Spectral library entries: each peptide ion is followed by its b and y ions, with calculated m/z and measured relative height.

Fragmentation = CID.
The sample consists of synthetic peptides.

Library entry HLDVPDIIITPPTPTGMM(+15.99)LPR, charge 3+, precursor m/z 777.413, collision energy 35
233.13 1 b4²⁺
272.17 1 y2
281.65 1 b5²⁺
332.17 1 y5²⁺
339.17 1 b6²⁺
366.18 1 b3
385.26 1 y3
395.71 2 b7²⁺
411.20 1 y7²⁺
452.25 6 b8²⁺
459.73 2 y8²⁺
465.25 1 b4
508.79 8 b9²⁺
510.25 1 y9²⁺
532.29 1 y4
559.32 27 b10²⁺
562.30 1 b5
607.31 100 y11²⁺
607.84 100 b11²⁺
657.83 18 y12²⁺
663.33 3 y5
677.33 3 b6
706.89 2 b13²⁺
714.37 4 y13²⁺
720.35 6 y6
755.42 10 b14²⁺
770.91 2 y14²⁺
790.41 5 b7
821.40 1 y7
827.46 2 y15²⁺
834.45 2 b16²⁺
899.97 3 b17²⁺
903.49 10 b8
918.45 4 y8
933.50 1 y17²⁺
973.49 2 b18²⁺
983.03 2 y18²⁺
1016.58 10 b9
1019.50 1 y9
1030.03 4 b19²⁺
1040.54 2 y19²⁺
1078.56 2 b20²⁺
1116.55 4 y10
1117.63 34 b10
1213.61 21 y11
1214.68 11 b11
1311.73 1 b12
1314.65 3 y12
1412.78 1 b13
1540.82 1 y14

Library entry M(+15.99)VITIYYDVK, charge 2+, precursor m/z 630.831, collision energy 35
246.18 5 y2
247.11 22 b2
344.17 1 y5²⁺
360.20 45 b3
361.21 9 y3
451.24 1 y7²⁺
461.24 9 b4
507.78 1 y8²⁺
524.27 13 y4
557.31 3 y9²⁺
574.33 8 b5
687.33 43 y5
737.39 5 b6
800.42 21 y6
900.45 2 b7
901.47 100 y7
1014.55 84 y8
1015.48 32 b8
1113.62 3 y9
1114.55 5 b9

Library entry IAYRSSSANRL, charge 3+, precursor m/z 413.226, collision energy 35
132.10 1 y1
185.13 8 b2
237.15 1 y4²⁺
252.65 1 b4²⁺
280.66 1 y5²⁺
288.20 1 y2
296.17 1 b5²⁺
324.18 1 y6²⁺
339.68 1 b6²⁺
348.19 1 b3
383.20 1 b7²⁺
402.25 2 y3
445.74 1 y8²⁺
473.28 2 y4
504.29 1 b4
527.28 100 y9²⁺
553.79 1 b10²⁺
560.32 2 y5
562.79 57 y10²⁺
591.32 1 b5
647.35 1 y6
678.36 1 b6
734.38 1 y7
765.39 1 b7
836.43 1 b8

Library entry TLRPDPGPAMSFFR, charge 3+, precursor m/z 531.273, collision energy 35
175.12 1 y1
186.12 1 b3²⁺
215.14 1 b2
235.13 1 y3²⁺
278.65 1 y4²⁺
292.16 1 b5²⁺
322.19 7 y2
340.69 3 b6²⁺
344.17 6 y5²⁺
369.20 18 b7²⁺
371.24 4 b3
379.69 1 y6²⁺
417.73 25 b8²⁺
428.21 100 y7²⁺
453.25 84 b9²⁺
456.72 3 y8²⁺
468.29 1 b4
469.26 20 y3
505.25 36 y9²⁺
518.77 72 b10²⁺
556.29 53 y4
562.28 35 b11²⁺
562.76 35 y10²⁺
583.32 21 b5
611.29 9 y11²⁺
635.82 9 b12²⁺
680.37 3 b6
687.33 51 y5
689.34 9 y12²⁺
709.35 5 b13²⁺
737.39 57 b7
745.88 1 y13²⁺
758.37 13 y6
834.45 1 b8
855.42 10 y7
905.48 10 b9
912.44 1 y8
1009.49 1 y9
1036.52 1 b10
1124.52 1 y10

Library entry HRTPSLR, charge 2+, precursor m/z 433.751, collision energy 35
175.12 72 y1
287.17 4 y5²⁺
288.20 55 y2
290.15 11 b5²⁺
294.17 42 b2
346.70 13 b6²⁺
365.22 31 y6²⁺
375.24 4 y3
395.21 20 b3
472.29 43 y4
492.27 17 b4
573.34 100 y5
579.30 16 b5
692.38 75 b6
729.44 2 y6

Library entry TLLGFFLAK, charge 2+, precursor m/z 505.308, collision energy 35
147.11 1 y1
215.14 31 b2
218.15 1 y2
313.19 1 y5²⁺
328.22 9 b3
331.23 1 y3
385.24 2 b4
398.24 5 y7²⁺
454.78 1 y8²⁺
478.30 3 y4
532.31 1 b5
625.37 4 y5
679.38 1 b6
682.39 33 y6
792.47 2 b7
795.48 100 y7
863.50 2 b8
908.56 1 y8

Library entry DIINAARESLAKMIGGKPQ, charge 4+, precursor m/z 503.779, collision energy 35
147.08 1 y1
215.13 1 y4²⁺
229.12 17 b2
243.64 1 y5²⁺
244.13 1 y2
300.18 1 y6²⁺
310.51 1 y9³⁺
342.20 4 b3
348.21 1 y10³⁺
365.70 1 y7²⁺
372.22 1 y3
377.22 1 y11³⁺
377.71 2 b7²⁺
420.23 1 y12³⁺
428.24 1 b12³⁺
429.25 2 y4
429.75 2 y8²⁺
442.24 1 b8²⁺
456.25 1 b4
472.27 5 y13³⁺
486.27 20 y5
495.95 4 y14³⁺
509.62 3 b14³⁺
519.62 4 y15³⁺
521.81 8 y10²⁺
527.28 2 b5
542.29 3 b10²⁺
547.63 1 b16³⁺
557.64 30 y16³⁺
565.32 2 y11²⁺
577.81 1 b11²⁺
590.33 15 b17³⁺
595.33 100 y17³⁺
598.32 1 b6
599.35 5 y6
629.84 4 y12²⁺
633.03 1 y18³⁺
641.86 3 b12²⁺
707.38 17 b13²⁺
707.90 17 y13²⁺
730.39 1 y7
743.41 1 y14²⁺
754.42 1 b7
763.92 2 b14²⁺
792.43 1 b15²⁺
835.95 1 y16²⁺
858.49 1 y8
883.46 1 b8
892.50 1 y17²⁺
929.52 1 y9
933.52 1 b18²⁺
970.50 1 b9
1083.58 1 b10
1129.64 1 y11
1154.62 1 b11
1282.71 1 b12

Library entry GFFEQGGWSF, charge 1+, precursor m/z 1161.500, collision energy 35
352.17 1 b3
439.20 1 y3
481.21 5 b4
496.22 1 y4
553.24 3 y5
609.27 9 b5
666.29 8 b6
681.30 16 y6
723.31 11 b7
810.34 9 y7
909.39 100 b8
957.41 14 y8
996.42 72 b9
1104.48 1 y9

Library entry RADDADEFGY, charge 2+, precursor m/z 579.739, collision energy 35
182.08 22 y1
228.15 1 b2
239.10 49 y2
265.12 1 b5²⁺
322.64 1 b6²⁺
343.17 2 b3
386.17 40 y3
387.16 7 b7²⁺
458.20 2 b4
460.69 9 b8²⁺
489.20 41 b9²⁺
515.21 6 y4
529.24 8 b5
630.24 4 y5
644.26 11 b6
701.28 1 y6
773.31 67 b7
816.30 1 y7
920.37 100 b8
931.33 1 y8
977.40 70 b9

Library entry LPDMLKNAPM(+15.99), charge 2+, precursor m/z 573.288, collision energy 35
166.05 3 y1
211.14 3 b2
263.11 48 y2
326.17 8 b3
334.14 6 y3
345.19 1 y6²⁺
442.24 1 b8²⁺
448.19 3 y4
457.21 11 b4
468.22 3 y8²⁺
490.77 9 b9²⁺
516.75 100 y9²⁺
576.28 1 y5
689.37 22 y6
698.39 4 b6
812.43 3 b7
820.41 12 y7
883.47 45 b8
935.43 20 y8
980.52 7 b9
1032.49 3 y9

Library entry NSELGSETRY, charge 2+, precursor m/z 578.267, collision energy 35
182.08 22 y1
202.08 19 b2
328.16 2 y5²⁺
331.12 39 b3
338.18 7 y2
413.21 2 y7²⁺
439.23 23 y3
444.21 42 b4
477.73 9 y8²⁺
487.73 100 b9²⁺
501.23 9 b5
521.25 5 y9²⁺
568.27 13 y4
588.26 2 b6

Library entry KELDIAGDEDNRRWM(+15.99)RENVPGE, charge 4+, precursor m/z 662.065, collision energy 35
205.08 1 y2
243.63 1 b4²⁺
258.14 1 b2
302.13 10 y3
335.69 1 b6²⁺
364.20 1 b7²⁺
371.23 1 b3
401.20 1 y4
421.72 1 b8²⁺
430.54 1 y10³⁺
474.22 1 y8²⁺
482.57 1 y11³⁺
486.24 5 b9²⁺
486.26 5 b4
543.75 1 b10²⁺
558.93 3 y13³⁺
566.94 1 b14³⁺
567.26 1 y9²⁺
599.34 3 b5
600.77 1 b11²⁺
644.29 2 y6
645.31 1 y10²⁺
659.29 1 y16³⁺
670.38 1 b6
678.82 1 b12²⁺
711.00 1 b17³⁺
723.36 1 y11²⁺
727.40 2 b7
749.02 5 b18³⁺
756.87 2 b13²⁺
780.38 4 y12²⁺
800.39 3 y7
837.89 2 y13²⁺
839.72 100 y21³⁺
842.43 15 b8
849.91 2 b14²⁺
902.41 6 y14²⁺
923.43 1 b15²⁺
947.43 2 y8
971.47 2 b9
988.44 1 y16²⁺
1001.48 1 b16²⁺
1023.96 1 y17²⁺
1080.50 1 y18²⁺
1086.49 9 b10
1123.02 1 b18²⁺
1133.50 1 y9
1138.01 1 y19²⁺
1172.56 1 b19²⁺
1194.55 1 y20²⁺
1249.60 1 b21²⁺
1289.61 1 y10

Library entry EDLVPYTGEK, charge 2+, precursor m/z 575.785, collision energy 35
245.08 3 b2
276.16 1 y2
299.15 1 y5²⁺
333.18 1 y3
347.67 2 y6²⁺
358.16 9 b3
397.21 1 y7²⁺
434.22 2 y4
457.23 17 b4
511.26 8 y9²⁺
554.28 12 b5
597.29 2 y5
694.34 100 y6
717.35 1 b6
793.41 7 y7
818.39 1 b7
875.41 1 b8
906.49 3 y8
1004.46 3 b9
1021.52 2 y9